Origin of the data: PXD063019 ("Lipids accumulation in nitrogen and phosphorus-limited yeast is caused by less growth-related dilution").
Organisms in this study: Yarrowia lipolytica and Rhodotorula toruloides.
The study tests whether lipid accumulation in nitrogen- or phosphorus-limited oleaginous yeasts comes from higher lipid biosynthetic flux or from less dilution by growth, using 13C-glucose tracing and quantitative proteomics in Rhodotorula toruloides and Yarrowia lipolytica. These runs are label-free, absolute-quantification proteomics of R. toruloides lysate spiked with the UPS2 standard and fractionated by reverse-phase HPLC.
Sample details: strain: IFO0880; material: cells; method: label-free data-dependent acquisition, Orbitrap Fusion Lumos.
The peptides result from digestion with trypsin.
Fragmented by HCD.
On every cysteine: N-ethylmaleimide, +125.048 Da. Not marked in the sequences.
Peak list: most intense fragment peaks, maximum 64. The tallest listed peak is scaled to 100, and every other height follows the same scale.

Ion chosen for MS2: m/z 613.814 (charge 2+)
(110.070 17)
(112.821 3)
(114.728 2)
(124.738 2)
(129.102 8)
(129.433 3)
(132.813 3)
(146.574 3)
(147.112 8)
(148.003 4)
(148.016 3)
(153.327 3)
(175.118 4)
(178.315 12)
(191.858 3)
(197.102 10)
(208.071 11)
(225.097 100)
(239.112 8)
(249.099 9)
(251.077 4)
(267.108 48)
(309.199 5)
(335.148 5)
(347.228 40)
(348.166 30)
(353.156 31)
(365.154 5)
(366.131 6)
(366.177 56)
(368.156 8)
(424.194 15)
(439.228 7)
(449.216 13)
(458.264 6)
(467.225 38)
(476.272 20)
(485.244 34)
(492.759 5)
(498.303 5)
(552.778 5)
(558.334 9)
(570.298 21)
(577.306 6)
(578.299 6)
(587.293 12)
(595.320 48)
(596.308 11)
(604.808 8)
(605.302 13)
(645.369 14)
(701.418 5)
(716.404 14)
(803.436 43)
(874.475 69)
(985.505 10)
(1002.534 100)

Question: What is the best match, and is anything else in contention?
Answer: SHQASASGAALRA, 99%

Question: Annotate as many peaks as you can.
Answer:
  225.097 b2
  1002.534 y11
  874.475 y10
  803.436 y9
  353.156 b3
  570.298 y12²⁺
  110.070 imm. H
  424.194 b4
  716.404 y8
  645.369 y7
  605.302 precursor-NH3²⁺
  197.102 a2
  985.505 y11-NH3
  558.334 y6
  604.808 precursor-H2O²⁺
  335.148 b7²⁺
  492.759 y11-H2O²⁺

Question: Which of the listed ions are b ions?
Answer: b2, b3, b4 and b7.

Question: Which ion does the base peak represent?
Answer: Ion: b2. m/z: 225.097. Corresponds to the first 2 residues (SH), charge 1+.